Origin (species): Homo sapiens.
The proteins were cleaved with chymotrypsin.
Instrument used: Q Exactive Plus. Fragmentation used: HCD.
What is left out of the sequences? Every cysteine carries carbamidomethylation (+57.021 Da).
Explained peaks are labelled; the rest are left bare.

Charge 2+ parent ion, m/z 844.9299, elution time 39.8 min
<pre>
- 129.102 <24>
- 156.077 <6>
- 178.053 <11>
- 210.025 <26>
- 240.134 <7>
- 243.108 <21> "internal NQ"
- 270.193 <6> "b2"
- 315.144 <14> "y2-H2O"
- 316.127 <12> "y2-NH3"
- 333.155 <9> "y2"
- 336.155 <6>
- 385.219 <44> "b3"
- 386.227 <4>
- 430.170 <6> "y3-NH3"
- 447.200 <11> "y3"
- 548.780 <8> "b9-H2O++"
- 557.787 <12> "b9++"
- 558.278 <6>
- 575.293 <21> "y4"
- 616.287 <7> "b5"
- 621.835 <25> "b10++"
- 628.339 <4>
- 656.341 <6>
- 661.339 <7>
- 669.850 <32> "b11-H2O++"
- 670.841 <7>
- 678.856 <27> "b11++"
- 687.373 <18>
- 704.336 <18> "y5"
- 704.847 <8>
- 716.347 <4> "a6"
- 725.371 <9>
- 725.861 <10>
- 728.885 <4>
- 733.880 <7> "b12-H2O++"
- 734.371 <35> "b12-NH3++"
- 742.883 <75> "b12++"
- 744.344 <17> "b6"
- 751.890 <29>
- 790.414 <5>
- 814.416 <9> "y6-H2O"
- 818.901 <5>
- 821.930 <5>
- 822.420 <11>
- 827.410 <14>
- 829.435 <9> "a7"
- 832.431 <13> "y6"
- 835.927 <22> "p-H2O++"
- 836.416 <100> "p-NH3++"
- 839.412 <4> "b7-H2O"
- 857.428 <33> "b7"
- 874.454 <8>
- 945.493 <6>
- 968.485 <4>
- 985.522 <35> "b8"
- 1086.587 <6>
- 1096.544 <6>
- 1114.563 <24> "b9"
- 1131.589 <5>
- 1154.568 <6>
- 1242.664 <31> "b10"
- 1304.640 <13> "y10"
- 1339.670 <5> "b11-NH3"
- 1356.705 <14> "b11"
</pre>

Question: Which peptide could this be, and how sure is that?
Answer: RLDCAQLKEKNQW
Posterior probability: 0.99
Runners-up: none in contention